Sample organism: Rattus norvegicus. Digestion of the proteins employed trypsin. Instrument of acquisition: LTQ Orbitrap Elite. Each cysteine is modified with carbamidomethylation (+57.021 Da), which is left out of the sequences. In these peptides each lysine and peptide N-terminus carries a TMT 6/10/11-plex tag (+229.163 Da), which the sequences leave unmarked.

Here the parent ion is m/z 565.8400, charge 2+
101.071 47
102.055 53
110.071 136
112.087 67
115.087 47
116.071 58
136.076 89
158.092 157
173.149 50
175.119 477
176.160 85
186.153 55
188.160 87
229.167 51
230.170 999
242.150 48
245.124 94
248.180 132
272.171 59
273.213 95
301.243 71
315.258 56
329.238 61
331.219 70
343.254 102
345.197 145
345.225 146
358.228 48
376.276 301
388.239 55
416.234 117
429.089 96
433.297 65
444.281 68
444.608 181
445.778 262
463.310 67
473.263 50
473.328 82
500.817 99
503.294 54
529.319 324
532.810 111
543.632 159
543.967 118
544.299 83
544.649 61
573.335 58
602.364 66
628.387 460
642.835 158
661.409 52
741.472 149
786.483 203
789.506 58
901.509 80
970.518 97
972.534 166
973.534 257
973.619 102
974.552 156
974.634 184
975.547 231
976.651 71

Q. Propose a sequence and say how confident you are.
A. DALVLQSR, probability 0.99

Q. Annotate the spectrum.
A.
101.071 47 imm Q
102.055 53 n/a
110.071 136 n/a
112.087 67 imm R-NH3
115.087 47 n/a
116.071 58 n/a
136.076 89 n/a
158.092 157 y1-NH3
173.149 50 n/a
175.119 477 y1
176.160 85 n/a
186.153 55 n/a
188.160 87 n/a
229.167 51 n/a
230.170 999 intact tag
242.150 48 n/a
245.124 94 y2-NH3
248.180 132 n/a
272.171 59 n/a
273.213 95 n/a
301.243 71 n/a
315.258 56 n/a
329.238 61 n/a
331.219 70 n/a
343.254 102 n/a
345.197 145 b1
345.225 146 n/a
358.228 48 y6++
376.276 301 n/a
388.239 55 a2
416.234 117 b2
429.089 96 n/a
433.297 65 n/a
444.281 68 n/a
444.608 181 n/a
445.778 262 n/a
463.310 67 n/a
473.263 50 n/a
473.328 82 n/a
500.817 99 n/a
503.294 54 y4
529.319 324 b3
532.810 111 n/a
543.632 159 n/a
543.967 118 n/a
544.299 83 n/a
544.649 61 n/a
573.335 58 n/a
602.364 66 y5
628.387 460 b4
642.835 158 n/a
661.409 52 n/a
741.472 149 b5
786.483 203 y7
789.506 58 n/a
901.509 80 n/a
970.518 97 n/a
972.534 166 n/a
973.534 257 n/a
973.619 102 n/a
974.552 156 n/a
974.634 184 n/a
975.547 231 n/a
976.651 71 n/a

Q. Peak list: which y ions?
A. y1, y4, y5, y6 and y7.

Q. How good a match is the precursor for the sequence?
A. The error is -0.3 ppm relative to the theoretical m/z of 565.8402.